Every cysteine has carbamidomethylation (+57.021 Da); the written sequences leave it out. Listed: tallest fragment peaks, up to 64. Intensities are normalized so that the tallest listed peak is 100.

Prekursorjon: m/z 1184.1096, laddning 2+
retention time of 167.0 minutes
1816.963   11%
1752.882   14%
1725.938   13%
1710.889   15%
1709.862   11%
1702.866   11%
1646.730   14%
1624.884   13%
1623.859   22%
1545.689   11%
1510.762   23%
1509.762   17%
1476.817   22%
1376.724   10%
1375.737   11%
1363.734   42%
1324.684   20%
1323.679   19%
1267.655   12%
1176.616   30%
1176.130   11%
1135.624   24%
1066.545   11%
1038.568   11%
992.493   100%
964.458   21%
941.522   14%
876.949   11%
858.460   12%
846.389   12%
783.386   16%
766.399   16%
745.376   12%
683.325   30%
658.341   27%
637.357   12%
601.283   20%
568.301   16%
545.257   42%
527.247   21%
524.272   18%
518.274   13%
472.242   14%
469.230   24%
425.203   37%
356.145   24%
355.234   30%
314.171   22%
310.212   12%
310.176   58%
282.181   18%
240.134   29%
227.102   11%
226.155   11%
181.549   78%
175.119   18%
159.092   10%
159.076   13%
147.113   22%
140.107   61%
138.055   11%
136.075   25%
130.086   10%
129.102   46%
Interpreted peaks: 147.113 = y1 +K | 310.176 = y2 +Y | 425.203 = y3 +D | 524.272 = y4 +V | 637.357 = y5 +L | 766.399 = y6 +E | 992.493 = y8 +PE | 1176.616 = y9 +K(prop) | 1323.679 = y10 +F | 1509.762 = y11 +W | 159.076 = b2 +SA | 545.257 = b5 +EKE | 658.341 = b6 +I | 745.376 = b7 +S | 858.460 = b8 +L | 1375.737 = b11 +WFK(prop) | 129.102 = y1-H2O | 130.086 = y1-NH3 | 527.247 = b5-H2O | 356.145 = internal PEE | 469.230 = internal PEEL | 518.274 = internal WFK(prop) | 568.301 = internal PEELV | 683.325 = internal PEELVD | 136.075 = immonium Y | 159.092 = immonium W | 1324.684 = y10 isotope | 1510.762 = y11 isotope
Sequence: SAEKEISLWFK(prop)PEELVDYK [highly likely]
Modified residues: propionylation on K11
Molecular formula: C111H167N23O34
Mass error: +0.0 ppm
Explained intensity: 51%
Bond coverage: 14 of 18
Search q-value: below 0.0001
From protein: Nucleoside diphosphate kinase B (NME2, P22392)
Location: 125-143
Species: Homo sapiens
Neutral mass: 2366.205 Da
Residues whose order the peaks leave open: S1-A2, E3-E5, P12-E13

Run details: Species listed for the study: Escherichia coli and Homo sapiens. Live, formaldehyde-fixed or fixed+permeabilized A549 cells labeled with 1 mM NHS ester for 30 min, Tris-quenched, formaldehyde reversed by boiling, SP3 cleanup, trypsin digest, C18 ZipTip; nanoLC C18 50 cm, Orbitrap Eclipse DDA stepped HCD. Experimental condition: strain: A549; material: cells; treatment: no fixation; dose: 1 mM labeling reagent; time: 30 min labeling; medium: Ham's F-12K with 10% FBS. Proteins were digested with trypsin. Fragmentation was carried out by HCD, with Orbitrap Eclipse as the instrument.